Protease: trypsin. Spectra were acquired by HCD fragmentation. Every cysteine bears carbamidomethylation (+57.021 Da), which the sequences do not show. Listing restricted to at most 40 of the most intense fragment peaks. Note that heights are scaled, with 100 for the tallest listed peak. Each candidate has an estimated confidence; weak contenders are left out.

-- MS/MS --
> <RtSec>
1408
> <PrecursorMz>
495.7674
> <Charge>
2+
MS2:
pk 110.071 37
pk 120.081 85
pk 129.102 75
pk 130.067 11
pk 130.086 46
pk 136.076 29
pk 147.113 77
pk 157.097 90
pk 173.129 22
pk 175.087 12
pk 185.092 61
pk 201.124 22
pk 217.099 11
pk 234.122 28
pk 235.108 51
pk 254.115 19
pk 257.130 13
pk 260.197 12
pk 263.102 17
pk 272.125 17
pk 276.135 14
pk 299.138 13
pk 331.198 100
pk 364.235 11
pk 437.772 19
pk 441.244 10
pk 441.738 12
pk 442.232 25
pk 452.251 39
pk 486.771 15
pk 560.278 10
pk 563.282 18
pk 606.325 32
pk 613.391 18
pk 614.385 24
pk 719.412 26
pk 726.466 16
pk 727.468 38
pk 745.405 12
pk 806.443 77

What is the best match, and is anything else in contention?
SPSLFQPSK
Posterior probability: 99%

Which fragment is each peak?
120.081 = imm(F), 129.102 = y1-18, 130.086 = y1-17, 147.113 = y1, 157.097 = a2, 173.129 = int. SL-28, 185.092 = b2, 201.124 = int. SL, 254.115 = b3-18, 272.125 = b3, 276.135 = int. FQ, 331.198 = y3, 441.244 = y4-18, 442.232 = y4-17, 452.251 = y8^2, 606.325 = y5, 719.412 = y6, 806.443 = y7